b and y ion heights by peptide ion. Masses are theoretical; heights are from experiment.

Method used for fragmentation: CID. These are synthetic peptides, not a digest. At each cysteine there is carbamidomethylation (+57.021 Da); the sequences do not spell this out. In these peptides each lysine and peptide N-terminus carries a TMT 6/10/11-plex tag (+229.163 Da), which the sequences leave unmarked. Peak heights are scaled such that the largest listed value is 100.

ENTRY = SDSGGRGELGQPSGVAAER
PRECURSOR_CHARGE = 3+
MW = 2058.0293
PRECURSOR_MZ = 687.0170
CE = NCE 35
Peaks
[304.162, 1] [y2+]
[317.202, 3] [b1+]
[375.199, 1] [y3+]
[393.709, 5] [y8++]
[395.206, 8] [b6++]
[423.717, 3] [b7++]
[432.229, 34] [b2+]
[446.236, 6] [y4+]
[488.238, 14] [b8++]
[519.261, 2] [b3+]
[544.780, 6] [b9++]
[545.304, 3] [y5+]
[573.291, 7] [b10++]
[576.283, 2] [b4+]
[602.326, 6] [y6+]
[607.312, 2] [y12++]
[633.304, 4] [b5+]
[635.823, 1] [y13++]
[637.320, 31] [b11++]
[729.363, 5] [b13++]
[742.384, 1] [y15++]
[757.873, 15] [b14++]
[770.895, 2] [y16++]
[786.410, 37] [y8+]
[807.408, 21] [b15++]
[814.411, 100] [y17++]
[842.926, 14] [b16++]
[871.924, 7] [y18++]
[878.445, 17] [b17++]
[914.469, 2] [y9+]
[942.966, 59] [b18++]
[971.490, 6] [y10+]
[1084.575, 7] [y11+]
[1145.575, 1] [b10+]
[1270.639, 4] [y13+]
[1273.633, 4] [b11+]

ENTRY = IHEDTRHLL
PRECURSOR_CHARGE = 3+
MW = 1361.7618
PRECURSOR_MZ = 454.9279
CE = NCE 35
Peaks
[132.102, 1] [y1+]
[240.660, 12] [b2++]
[245.186, 11] [y2+]
[305.182, 14] [b3++]
[320.200, 100] [y5++]
[343.254, 13] [b1+]
[362.695, 31] [b4++]
[377.714, 11] [y6++]
[382.245, 5] [y3+]
[413.219, 2] [b5++]
[442.235, 18] [y7++]
[480.313, 33] [b2+]
[491.269, 20] [b6++]
[510.765, 3] [y8++]
[538.346, 5] [y4+]
[559.799, 96] [b7++]
[609.356, 8] [b3+]
[616.341, 47] [b8++]
[639.394, 13] [y5+]
[724.383, 57] [b4+]
[754.421, 13] [y6+]
[883.463, 5] [y7+]
[981.531, 1] [b6+]

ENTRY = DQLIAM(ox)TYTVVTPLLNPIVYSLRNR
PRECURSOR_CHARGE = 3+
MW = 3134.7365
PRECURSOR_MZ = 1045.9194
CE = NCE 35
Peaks
[586.340, 100] [b3+]
[699.424, 100] [b4+]
[770.461, 100] [b5+]
[777.959, 50] [y13++]
[1110.131, 50] [y19++]
[1219.167, 50] [y21++]
[1275.709, 50] [y22++]
[1396.281, 100] [y24++]
[1457.859, 50] [y12+]
[1480.792, 50] [b11+]

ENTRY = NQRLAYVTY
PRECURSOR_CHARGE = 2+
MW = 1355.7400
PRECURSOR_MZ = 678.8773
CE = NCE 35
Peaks
[283.129, 16] [y2+]
[344.213, 6] [b1+]
[371.232, 5] [b4++]
[382.197, 1] [y3+]
[406.751, 17] [b5++]
[472.272, 4] [b2+]
[488.282, 80] [b6++]
[537.817, 94] [b7++]
[545.261, 1] [y4+]
[588.340, 100] [b8++]
[628.373, 6] [b3+]
[741.457, 4] [b4+]
[812.494, 12] [b5+]
[885.483, 4] [y7+]
[975.557, 28] [b6+]
[1013.541, 7] [y8+]
[1074.626, 30] [b7+]
[1175.673, 4] [b8+]

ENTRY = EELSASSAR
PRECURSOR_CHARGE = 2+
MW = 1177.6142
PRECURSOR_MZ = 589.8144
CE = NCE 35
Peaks
[175.119, 17] [y1+]
[246.156, 7] [y2+]
[333.188, 7] [y3+]
[346.190, 2] [y7++]
[359.213, 39] [b1+]
[410.712, 2] [y8++]
[420.220, 12] [y4+]
[488.255, 92] [b2+]
[491.257, 20] [y5+]
[578.289, 46] [y6+]
[601.339, 39] [b3+]
[688.371, 53] [b4+]
[691.373, 100] [y7+]
[759.409, 69] [b5+]
[820.416, 85] [y8+]
[846.441, 57] [b6+]
[933.473, 38] [b7+]
[1004.510, 45] [b8+]